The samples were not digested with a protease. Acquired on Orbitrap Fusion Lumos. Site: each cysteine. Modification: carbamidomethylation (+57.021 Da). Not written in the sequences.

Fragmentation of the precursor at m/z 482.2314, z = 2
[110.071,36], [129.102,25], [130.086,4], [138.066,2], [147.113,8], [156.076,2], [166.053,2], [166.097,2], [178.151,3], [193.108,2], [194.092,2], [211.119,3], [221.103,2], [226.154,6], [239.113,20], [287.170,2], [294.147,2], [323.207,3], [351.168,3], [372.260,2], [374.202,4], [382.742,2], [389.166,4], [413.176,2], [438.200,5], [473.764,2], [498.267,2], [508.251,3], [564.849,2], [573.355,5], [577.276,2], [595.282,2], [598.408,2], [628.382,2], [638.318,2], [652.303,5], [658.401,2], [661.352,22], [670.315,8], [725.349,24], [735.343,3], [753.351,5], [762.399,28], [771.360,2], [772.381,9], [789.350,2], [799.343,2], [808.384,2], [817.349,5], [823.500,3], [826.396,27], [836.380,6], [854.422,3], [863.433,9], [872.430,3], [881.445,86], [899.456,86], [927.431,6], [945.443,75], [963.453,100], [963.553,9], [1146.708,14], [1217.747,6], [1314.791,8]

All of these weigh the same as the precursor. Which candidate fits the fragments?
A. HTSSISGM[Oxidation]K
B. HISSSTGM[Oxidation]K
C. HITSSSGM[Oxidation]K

Selected: A, HTSSISGM[Oxidation]K.

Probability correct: 99%
Annotation:
110.071 imm. H
129.102 y1-H2O+
130.086 y1-NH3+
147.113 y1+
211.119 a2+
221.103 b2-H2O+
239.113 b2+
287.170 y3-CH4SO+
294.147 y2+
351.168 y3+
374.202 y4-CH4SO+
413.176 b4+
438.200 y4+
508.251 b5-H2O+
595.282 b6-H2O+
638.318 y6+
652.303 b7-H2O+
661.352 y7-CH4SO+
670.315 b7+
725.349 y7+
753.351 b8-CH4SO+
762.399 y8-CH4SO+
789.350 a8+
799.343 b8-H2O+
808.384 y8-H2O+
817.349 b8+
826.396 y8+
963.453 prec+